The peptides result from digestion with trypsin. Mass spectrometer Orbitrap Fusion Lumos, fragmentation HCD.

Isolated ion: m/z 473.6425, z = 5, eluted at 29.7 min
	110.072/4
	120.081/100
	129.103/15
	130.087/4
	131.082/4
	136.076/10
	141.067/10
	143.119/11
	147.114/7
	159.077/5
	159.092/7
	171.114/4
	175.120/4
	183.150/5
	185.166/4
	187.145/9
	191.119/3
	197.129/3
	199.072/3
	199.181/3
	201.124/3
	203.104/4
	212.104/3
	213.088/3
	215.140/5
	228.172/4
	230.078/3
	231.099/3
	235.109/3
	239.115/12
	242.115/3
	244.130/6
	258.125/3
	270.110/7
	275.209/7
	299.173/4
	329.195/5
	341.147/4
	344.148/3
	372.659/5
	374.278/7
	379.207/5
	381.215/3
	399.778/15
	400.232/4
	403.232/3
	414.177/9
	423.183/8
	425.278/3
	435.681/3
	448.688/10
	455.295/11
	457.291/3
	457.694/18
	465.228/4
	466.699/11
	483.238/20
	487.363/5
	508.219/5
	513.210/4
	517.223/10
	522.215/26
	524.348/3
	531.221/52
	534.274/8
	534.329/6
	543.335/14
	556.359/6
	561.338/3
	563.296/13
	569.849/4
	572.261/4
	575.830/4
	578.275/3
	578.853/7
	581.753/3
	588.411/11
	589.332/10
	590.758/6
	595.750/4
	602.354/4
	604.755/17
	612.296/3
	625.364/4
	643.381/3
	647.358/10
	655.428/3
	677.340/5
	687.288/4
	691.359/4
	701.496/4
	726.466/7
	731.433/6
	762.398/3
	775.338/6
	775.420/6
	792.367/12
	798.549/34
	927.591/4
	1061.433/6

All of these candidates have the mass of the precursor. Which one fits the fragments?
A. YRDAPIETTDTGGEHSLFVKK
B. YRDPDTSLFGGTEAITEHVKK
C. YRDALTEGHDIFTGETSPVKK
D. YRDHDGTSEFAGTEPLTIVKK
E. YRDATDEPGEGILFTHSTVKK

YRDHDGTSEFAGTEPLTIVKK, listed as D.

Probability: 99%
Peak identities: {"147.114": "y1", "275.209": "y2", "374.278": "y3", "487.363": "y4", "588.411": "y5", "701.496": "y6", "798.549": "y7", "399.778": "y7++", "927.591": "y8", "543.335": "y10++", "578.853": "y11++", "572.261": "b4", "687.288": "b5", "344.148": "b5++", "372.659": "b6++", "423.183": "b7++", "466.699": "b8++", "1061.433": "b9", "531.221": "b9++", "604.755": "b10++", "129.103": "y1-H2O", "130.087": "y1-NH3", "455.295": "y8-H2O++", "534.329": "y10-H2O++", "569.849": "y11-H2O++", "643.381": "y12-H2O++", "414.177": "b7-H2O++", "457.694": "b8-H2O++", "522.215": "b9-H2O++", "595.750": "b10-H2O++", "131.082": "internal GT-CO", "141.067": "internal GT-H2O", "159.077": "internal GT", "187.145": "internal LT-CO", "197.129": "internal LT-H2O", "203.104": "internal TE-CO", "213.088": "internal TE-H2O", "215.140": "internal LT", "228.172": "internal VK", "231.099": "internal TE", "425.278": "internal PLTI", "524.348": "internal PLTIV", "110.072": "H immonium", "120.081": "F immonium", "136.076": "Y immonium"}